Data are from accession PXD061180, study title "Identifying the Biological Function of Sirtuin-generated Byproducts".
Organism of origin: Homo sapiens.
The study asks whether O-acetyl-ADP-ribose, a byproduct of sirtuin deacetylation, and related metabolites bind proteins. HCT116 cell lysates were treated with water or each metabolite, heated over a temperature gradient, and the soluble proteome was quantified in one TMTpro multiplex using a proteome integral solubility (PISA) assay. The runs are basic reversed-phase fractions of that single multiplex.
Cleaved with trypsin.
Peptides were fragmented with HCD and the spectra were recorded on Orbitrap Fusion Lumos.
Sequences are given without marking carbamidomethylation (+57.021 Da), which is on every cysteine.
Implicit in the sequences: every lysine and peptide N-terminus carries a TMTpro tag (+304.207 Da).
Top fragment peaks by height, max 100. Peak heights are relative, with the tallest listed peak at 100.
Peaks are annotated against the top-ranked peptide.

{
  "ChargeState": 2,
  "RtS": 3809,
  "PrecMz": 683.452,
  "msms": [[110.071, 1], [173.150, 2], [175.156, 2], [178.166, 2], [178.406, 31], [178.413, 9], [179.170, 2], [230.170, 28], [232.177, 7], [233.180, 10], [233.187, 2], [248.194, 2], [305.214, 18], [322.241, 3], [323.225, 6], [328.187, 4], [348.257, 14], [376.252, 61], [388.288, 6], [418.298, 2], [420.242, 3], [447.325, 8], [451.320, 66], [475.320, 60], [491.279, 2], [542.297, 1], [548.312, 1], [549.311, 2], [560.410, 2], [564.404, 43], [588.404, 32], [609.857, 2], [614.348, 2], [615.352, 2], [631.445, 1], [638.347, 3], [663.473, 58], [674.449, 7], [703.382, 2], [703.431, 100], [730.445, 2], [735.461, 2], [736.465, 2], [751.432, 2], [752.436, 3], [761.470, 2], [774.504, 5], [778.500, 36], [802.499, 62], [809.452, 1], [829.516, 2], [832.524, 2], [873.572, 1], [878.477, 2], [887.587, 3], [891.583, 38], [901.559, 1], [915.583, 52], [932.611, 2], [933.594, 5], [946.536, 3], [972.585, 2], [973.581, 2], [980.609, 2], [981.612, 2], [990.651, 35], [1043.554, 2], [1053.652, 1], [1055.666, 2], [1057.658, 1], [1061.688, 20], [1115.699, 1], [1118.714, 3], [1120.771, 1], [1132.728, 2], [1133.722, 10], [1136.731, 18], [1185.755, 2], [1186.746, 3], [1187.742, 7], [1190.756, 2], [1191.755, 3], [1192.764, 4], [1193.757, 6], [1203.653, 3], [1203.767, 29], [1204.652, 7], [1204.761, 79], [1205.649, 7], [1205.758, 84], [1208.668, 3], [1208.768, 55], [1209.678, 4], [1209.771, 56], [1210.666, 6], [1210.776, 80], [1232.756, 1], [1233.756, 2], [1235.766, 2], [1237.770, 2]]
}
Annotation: 305.21: whole tag | 328.19: VLD internal | 348.26: a1 | 376.25: b1 | 447.33: a2 | 451.32: y1 | 475.32: b2 | 560.41: a3 | 564.40: y2 | 588.40: b3 | 663.47: y3 | 674.45: p-H2O^2 | 703.43: b4 | 761.47: y4-NH3 | 774.50: a5 | 778.50: y4 | 802.50: b5 | 873.57: y5-H2O | 887.59: a6 | 891.58: y5 | 915.58: b6 | 990.65: y6
Proposed sequence: AVLDVLK
Reliability: 99%
Chemical formula: C51[13C]14H114N10[15N]4O16
Calculated mass: 1364.8888 Da
Specificity: one end was not made by the enzyme
Order taken from the database: none